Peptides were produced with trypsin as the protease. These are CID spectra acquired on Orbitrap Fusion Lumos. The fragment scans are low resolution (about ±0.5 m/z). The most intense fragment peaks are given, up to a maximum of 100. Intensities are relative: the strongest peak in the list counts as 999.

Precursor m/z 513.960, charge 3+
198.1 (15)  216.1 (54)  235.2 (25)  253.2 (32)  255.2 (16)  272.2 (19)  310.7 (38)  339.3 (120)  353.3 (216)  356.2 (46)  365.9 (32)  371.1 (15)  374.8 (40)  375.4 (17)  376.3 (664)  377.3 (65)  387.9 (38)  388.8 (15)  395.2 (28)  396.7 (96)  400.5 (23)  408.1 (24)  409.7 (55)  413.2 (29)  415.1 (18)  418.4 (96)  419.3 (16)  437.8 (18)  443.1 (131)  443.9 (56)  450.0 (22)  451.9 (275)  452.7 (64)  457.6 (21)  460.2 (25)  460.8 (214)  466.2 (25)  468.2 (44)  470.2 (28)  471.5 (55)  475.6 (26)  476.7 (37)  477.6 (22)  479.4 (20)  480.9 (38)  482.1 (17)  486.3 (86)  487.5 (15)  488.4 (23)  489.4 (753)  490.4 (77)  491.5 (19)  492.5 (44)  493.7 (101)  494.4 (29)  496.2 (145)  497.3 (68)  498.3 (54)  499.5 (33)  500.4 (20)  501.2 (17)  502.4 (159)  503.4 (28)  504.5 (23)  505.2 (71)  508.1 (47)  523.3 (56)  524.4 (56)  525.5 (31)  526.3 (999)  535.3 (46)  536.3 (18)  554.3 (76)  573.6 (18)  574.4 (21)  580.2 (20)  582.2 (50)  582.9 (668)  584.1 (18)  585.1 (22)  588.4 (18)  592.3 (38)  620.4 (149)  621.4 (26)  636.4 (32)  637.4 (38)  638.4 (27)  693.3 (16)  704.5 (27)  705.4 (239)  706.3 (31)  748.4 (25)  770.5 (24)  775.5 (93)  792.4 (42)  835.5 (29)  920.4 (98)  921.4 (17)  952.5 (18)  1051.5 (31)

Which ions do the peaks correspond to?
376.3 is y1; 489.4 is y2; 620.4 is y3; 748.4 is y4; 835.5 is y5; 418.4 is y5 2+; 535.3 is b3; 592.3 is b4; 705.4 is b5; 353.3 is b5 2+; 792.4 is b6; 396.7 is b6 2+; 920.4 is b7; 460.8 is b7 2+; 1051.5 is b8; 526.3 is b8 2+; 582.9 is b9 2+; 451.9 is b7-H2O 2+; 377.3 is y1 M+1; 490.4 is y2 M+1; 536.3 is b3 M+1; 621.4 is y3 M+1; 706.3 is b5 M+1; 921.4 is b7 M+1

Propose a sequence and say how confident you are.
[TMT6plex]-SAM[Oxidation]GISQMLK[TMT6plex] - 0.99

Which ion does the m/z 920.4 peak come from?
At m/z 920.4 the ion is b7, which denotes the first 7 residues (SAMGISQ), charge 1+.

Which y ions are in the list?
y1, y2, y3, y4 and y5.

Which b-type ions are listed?
b3, b4, b5, b6, b7, b8 and b9.